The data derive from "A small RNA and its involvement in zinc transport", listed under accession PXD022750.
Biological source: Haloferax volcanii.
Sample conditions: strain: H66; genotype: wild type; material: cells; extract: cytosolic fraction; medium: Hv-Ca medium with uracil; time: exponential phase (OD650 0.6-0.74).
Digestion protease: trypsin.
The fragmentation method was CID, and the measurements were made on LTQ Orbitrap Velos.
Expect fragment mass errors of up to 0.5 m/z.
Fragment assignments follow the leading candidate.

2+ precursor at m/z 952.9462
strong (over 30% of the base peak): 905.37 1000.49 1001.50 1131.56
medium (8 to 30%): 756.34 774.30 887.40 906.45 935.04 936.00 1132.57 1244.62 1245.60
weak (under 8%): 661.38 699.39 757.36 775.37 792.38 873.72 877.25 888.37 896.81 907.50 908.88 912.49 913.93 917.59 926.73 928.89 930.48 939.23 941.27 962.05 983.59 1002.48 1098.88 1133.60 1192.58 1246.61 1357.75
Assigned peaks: 661.38 b(6), 756.34 b(7)-H2O, 774.30 b(7), 775.37 b(7) isotope, 887.40 b(8)-H2O, 888.37 b(8)-H2O isotope, 905.37 b(8), 906.45 b(8) isotope, 917.59 y(16)^2, 1000.49 y(9), 1001.50 y(9) isotope, 1002.48 b(9), 1131.56 y(10), 1132.57 y(10) isotope, 1244.62 y(11), 1245.60 y(11) isotope, 1357.75 y(12)
Best match: AEMSEILMPNDTNNLGR, fairly high
PTMs: none
Formula: C77H129N23O29S2
Theoretical neutral mass: 1903.8768 Da
Mass error: +0.6 ppm
Bonds covered: 6 of 16
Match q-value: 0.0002
Precursor neutral mass: 1903.878 Da
Order taken from the database: E2-E5, N10-R17